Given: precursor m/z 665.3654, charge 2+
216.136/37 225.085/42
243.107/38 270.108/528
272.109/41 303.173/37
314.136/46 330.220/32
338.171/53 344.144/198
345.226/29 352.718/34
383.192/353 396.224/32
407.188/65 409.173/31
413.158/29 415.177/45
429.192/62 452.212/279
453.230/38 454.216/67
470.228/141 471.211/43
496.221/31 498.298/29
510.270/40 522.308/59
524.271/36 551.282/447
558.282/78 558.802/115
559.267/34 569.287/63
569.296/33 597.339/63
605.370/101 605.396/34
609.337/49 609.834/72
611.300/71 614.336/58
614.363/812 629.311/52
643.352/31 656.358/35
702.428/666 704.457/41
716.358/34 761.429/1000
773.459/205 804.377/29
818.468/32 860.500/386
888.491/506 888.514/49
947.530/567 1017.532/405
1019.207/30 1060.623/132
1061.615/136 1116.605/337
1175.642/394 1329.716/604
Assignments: 303.17 [y2 +QR], 614.36 [y5 +PIT], 761.43 [y6 +F], 860.50 [y7 +V], 947.53 [y8 +S], 1060.62 [y9 +L], 1175.64 [y10 +D], 270.11 [b2 +(cam)-PD], 383.19 [b3 +L], 470.23 [b4 +S], 569.30 [b5 +V], 716.36 [b6 +F], 597.34 [y5-NH3], 452.21 [b4-H2O], 551.28 [b5-H2O], 656.36 [parent-H2O²⁺], 1329.72 [parent]
Best hit: (cam)-PDLSVFPITQR [moderate]

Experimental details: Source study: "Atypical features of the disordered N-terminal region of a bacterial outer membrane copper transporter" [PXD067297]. The sample was prepared from Caulobacter vibrioides NA1000. Sample conditions: strain: NA1000; medium: PYE. Protease: trypsin. Spectrometer: timsTOF Pro.